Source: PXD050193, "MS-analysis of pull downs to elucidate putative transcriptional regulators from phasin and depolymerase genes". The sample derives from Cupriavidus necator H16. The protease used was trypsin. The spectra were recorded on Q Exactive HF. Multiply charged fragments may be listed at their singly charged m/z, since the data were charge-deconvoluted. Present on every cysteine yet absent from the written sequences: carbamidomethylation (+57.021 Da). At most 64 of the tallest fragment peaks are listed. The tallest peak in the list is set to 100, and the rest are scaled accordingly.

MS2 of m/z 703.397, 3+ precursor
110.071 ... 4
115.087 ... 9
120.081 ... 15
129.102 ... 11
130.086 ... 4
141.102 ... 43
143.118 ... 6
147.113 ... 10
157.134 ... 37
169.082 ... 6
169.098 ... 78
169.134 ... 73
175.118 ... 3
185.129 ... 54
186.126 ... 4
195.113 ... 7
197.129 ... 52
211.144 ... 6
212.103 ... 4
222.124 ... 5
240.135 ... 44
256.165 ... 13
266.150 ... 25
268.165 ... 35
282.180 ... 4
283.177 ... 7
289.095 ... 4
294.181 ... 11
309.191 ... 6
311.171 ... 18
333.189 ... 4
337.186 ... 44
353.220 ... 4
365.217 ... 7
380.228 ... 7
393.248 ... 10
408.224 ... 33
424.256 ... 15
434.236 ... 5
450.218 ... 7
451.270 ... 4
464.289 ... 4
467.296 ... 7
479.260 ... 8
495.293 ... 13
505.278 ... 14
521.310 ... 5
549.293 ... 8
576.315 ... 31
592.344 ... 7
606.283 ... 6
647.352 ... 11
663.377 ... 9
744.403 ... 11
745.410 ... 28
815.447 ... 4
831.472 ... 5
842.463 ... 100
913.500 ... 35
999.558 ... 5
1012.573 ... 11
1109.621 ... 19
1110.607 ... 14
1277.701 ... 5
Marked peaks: 147.113 is y1 +K, 450.218 is y4 +SSE, 549.293 is y5 +V, 745.410 is y7 +PV, 842.463 is y8 +P, 913.500 is y9 +A, 1012.573 is y10 +V, 1109.621 is y11 +P, 1277.701 is y13 +PA, 185.129 is b2 +AL, 256.165 is b3 +A, 353.220 is b4 +P, 424.256 is b5 +A, 495.293 is b6 +A, 592.344 is b7 +P, 663.377 is b8 +A, 831.472 is b10 +PA, 999.558 is b12 +PA, 129.102 is y1-H2O, 130.086 is y1-NH3, 157.134 is a2, 467.296 is a6, 240.135 is internal APA, 266.150 is internal PAP, 268.165 is internal APV, 282.180 is internal LAP, 294.181 is internal PPV, 311.171 is internal APAA, 337.186 is internal PAAP, 365.217 is internal PAPV, 393.248 is internal PPVV, 408.224 is internal PAAPA, 505.278 is internal PAAPAP
Proposed sequence: ALAPAAPAPAPAPVAPPVVSSEK, 99%
Modified residues: none; Calculated mass: 2107.1677 Da; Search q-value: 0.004; From protein: OmpA family protein (H16_A0788, Q0KDI6); Location: 71-93; Species: Cupriavidus necator; Order not shown by the fragments: A1-L2, P9-A10, P11-A12, P17-V18, S20-E22